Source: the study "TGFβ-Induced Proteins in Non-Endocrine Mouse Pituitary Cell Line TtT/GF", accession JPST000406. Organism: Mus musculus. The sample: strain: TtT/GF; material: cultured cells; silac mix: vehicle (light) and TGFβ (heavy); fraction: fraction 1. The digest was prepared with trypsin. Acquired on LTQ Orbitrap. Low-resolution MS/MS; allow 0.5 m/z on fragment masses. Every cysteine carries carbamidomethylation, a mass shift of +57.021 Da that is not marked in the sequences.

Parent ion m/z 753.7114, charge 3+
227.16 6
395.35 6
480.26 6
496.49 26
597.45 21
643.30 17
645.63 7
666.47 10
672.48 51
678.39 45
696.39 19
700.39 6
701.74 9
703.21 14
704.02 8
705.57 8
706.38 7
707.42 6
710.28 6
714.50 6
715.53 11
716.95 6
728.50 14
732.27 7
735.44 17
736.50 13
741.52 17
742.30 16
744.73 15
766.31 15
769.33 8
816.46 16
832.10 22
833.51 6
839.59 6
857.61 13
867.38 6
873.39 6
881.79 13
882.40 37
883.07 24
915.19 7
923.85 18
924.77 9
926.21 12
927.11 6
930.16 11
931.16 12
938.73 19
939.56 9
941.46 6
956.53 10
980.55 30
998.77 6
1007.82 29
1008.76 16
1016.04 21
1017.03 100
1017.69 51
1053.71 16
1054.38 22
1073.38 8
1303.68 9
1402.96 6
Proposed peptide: LIPEMDQVFTEVEMTTLEK(+6.02)
ID confidence: firm
Error: -1.5 ppm
Taxon: Mus musculus
Measured neutral mass: 2258.112 Da
Annotation:
  227.16 b2
  395.35 y3
  496.49 y4
  597.45 y5
  643.30 b11-H2O++
  701.74 b12++
  710.28 y6-H2O
  716.95 y12++
  728.50 y6
  766.31 b13++
  832.10 b14++
  857.61 y7
  873.39 b15-H2O++
  882.40 b15++
  923.85 b16-H2O++
  956.53 y8
  980.55 b17-H2O++
  1017.03 y17++
  1054.38 b18++
  1073.38 y18++ or b9
  1303.68 b11